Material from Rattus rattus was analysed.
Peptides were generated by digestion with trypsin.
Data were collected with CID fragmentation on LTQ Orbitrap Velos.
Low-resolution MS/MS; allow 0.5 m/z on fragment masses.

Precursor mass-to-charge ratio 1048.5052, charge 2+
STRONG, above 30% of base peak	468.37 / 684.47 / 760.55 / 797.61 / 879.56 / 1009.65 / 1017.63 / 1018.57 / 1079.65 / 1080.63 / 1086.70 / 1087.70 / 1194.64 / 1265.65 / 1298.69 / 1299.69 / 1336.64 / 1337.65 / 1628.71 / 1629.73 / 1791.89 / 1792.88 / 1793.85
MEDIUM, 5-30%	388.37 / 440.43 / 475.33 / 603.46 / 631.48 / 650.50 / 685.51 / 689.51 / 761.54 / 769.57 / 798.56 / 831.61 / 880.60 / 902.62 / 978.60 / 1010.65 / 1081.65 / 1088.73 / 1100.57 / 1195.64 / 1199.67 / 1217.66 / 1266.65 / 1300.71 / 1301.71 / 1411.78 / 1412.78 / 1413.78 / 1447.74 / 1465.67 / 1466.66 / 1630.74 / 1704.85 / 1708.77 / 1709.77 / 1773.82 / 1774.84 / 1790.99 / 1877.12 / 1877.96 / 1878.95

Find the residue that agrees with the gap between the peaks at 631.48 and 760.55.
Gap: 129.07 | Match: glutamate (E) | Residue mass: 129.04

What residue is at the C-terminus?
R, that is, arginine.

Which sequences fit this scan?
1. (itraq8)-YYEAADTVTQFDNVR [strong, 90%]

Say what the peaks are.
y3 = 388.37, a1 or y7^2 = 440.43, b1 = 468.37, a2 = 603.46, b2 = 631.48, y5 = 650.50, b3 = 760.55, b3 13C = 761.54, b4 = 831.61, y7 = 879.56, y7 13C = 880.60, b5 = 902.62, y8 = 978.60, b6 = 1017.63, b6 13C = 1018.57, y9 = 1079.65, y9 13C = 1080.63, b7-H2O = 1100.57, y10 = 1194.64, y10 13C = 1195.64, b8-H2O = 1199.67, b8 = 1217.66, y11 = 1265.65, y11 13C = 1266.65, y12 = 1336.64, y12 13C = 1337.65, y13-H2O = 1447.74, y13 = 1465.67, y13 13C = 1466.66, y14 = 1628.71, y14 13C = 1629.73, b12 = 1708.77

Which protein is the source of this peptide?
SWI/SNF related, matrix associated, actin dependent regulator of chromatin, subfamily c, member 2 (Smarcc2, D4A510, Rattus norvegicus), residues 14 to 28.

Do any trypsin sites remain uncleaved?
Zero.

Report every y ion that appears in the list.
y3, y5, y7, y8, y9, y10, y11, y12, y13 and y14.